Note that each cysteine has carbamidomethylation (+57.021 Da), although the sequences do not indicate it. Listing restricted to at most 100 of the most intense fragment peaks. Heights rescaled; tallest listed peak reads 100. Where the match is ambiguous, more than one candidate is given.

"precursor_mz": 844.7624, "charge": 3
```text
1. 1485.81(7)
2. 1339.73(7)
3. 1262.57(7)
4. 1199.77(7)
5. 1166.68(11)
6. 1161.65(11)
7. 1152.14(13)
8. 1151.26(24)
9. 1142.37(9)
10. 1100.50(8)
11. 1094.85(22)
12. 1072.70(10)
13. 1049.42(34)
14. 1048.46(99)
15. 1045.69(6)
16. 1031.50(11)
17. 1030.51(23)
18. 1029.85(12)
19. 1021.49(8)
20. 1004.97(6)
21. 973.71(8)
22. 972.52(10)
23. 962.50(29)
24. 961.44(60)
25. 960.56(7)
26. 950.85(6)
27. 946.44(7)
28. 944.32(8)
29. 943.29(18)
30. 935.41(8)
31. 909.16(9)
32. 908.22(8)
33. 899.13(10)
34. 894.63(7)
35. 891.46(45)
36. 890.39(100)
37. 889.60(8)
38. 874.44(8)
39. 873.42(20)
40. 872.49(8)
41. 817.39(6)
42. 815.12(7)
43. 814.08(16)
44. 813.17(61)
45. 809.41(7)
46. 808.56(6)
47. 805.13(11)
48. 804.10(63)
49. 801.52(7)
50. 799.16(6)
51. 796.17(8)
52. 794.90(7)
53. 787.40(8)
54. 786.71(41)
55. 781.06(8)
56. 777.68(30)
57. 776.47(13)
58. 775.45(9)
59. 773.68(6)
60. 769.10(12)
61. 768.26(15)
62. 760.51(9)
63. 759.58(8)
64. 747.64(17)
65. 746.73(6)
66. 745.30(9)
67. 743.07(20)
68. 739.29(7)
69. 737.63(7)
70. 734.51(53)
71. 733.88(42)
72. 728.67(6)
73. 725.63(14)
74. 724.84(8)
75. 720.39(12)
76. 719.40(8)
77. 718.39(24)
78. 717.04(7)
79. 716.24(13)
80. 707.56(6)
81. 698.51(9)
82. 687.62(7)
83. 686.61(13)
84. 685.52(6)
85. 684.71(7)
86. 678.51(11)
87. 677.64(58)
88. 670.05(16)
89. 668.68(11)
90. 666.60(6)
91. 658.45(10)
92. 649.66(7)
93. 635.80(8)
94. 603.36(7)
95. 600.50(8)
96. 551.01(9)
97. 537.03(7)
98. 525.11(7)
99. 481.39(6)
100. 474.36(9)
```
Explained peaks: 474.36 (y4); 603.36 (y5); 718.39 (y6); 775.45 (y7); 890.39 (y8); 961.44 (y9); 1048.46 (y10); 1161.65 (y11); 1262.57 (y12); 781.06 (y15++); 760.51 (b7); 873.42 (b8); 972.52 (b9); 1100.50 (b10); 551.01 (b10++); 1199.77 (b11); 600.50 (b11++); 635.80 (b12++); 686.61 (b13++); 743.07 (b14++); 786.71 (b15++); 908.22 (b18++); 1094.85 (b21++); 1151.26 (b22++); 658.45 (y13-H2O++); 677.64 (b13-H2O++); 733.88 (b14-H2O++); 777.68 (b15-H2O++); 813.17 (b16-H2O++); 899.13 (b18-H2O++); 1030.51 (b20++ or y10-H2O); 719.40 (y6 isotope); 874.44 (b8 isotope); 891.46 (y8 isotope); 962.50 (y9 isotope); 973.71 (b9 isotope); 1049.42 (y10 isotope)
Peptide call: KVTSTENIVQVATISAN(deam)GDEELGR (good, 90%)
PTMs: deamidation on N17
Elemental formula: C105H178N30O42
Precursor mass error: -2.4 ppm
Explained intensity: 58%
Backbone bonds with an ion: 16 of 23
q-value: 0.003
Neutral mass: 2531.265 Da
Stretches of unproven order: K1-N7, G23-R24

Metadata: The biological source of the sample is Trypanosoma cruzi Dm28c. The sample: strain: Dm28c; genotype: wild type. Proteolysis was carried out with trypsin. Instrument: LTQ Orbitrap XL ETD. Fragment masses are of low resolution, good to about 0.5 m/z.